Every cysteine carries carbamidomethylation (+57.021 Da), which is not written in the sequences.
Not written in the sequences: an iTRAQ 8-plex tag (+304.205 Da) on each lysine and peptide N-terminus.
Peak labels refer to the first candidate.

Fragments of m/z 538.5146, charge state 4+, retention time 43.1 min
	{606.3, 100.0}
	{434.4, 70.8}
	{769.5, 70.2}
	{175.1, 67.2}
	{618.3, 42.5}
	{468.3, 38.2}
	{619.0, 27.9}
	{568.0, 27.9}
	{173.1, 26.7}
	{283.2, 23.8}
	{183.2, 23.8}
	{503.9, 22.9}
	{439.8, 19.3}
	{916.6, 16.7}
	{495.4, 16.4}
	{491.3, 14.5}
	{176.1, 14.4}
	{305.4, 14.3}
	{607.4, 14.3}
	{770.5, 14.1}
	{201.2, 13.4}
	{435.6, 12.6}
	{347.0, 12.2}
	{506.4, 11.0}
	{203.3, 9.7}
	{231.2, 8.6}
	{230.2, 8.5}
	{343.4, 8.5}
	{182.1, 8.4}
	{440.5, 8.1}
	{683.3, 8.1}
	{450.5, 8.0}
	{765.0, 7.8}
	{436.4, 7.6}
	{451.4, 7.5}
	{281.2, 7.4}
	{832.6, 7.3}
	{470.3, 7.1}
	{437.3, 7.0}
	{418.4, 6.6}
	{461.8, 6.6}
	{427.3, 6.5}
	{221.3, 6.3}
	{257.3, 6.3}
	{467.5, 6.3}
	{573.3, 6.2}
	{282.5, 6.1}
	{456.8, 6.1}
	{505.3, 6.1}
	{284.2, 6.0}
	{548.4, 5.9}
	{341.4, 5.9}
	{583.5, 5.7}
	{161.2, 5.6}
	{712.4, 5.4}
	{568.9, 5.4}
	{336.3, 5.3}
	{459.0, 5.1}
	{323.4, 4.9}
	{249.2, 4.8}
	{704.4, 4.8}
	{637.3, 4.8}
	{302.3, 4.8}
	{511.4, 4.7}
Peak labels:
- 175.1: y1 +R
- 347.0: y5 2+
- 439.8: y7 2+ +GE
- 503.9: y8 2+ +Q
- 568.0: y9 2+ +Q
- 618.3: y10 2+ +T
- 434.4: b1 +E
- 491.3: b2 +G
- 606.3: b3 +D
- 769.5: b4 +Y
- 916.6: b5 +F
- 435.6: b1 iso1
- 607.4: b3 iso1
- 770.5: b4 iso1
Sequence: EGDYFTQQGEFRVDR - 99%
Mods: only the fixed ones
Formula: C87[13C]7H139N26[15N]O31
Monoisotopic mass: 2150.0336 Da
Precursor error: -2.0 ppm
Matched intensity: 52%
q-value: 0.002

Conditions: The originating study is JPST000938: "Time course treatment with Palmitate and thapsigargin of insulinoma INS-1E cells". The sample is from Rattus rattus. Sample details: material: INS-1E insulinoma cells; strain: INS-1E. Digestion protease: trypsin. The instrument was LTQ Orbitrap Velos, and the fragmentation method was CID. Low-resolution MS/MS; allow 0.5 m/z on fragment masses.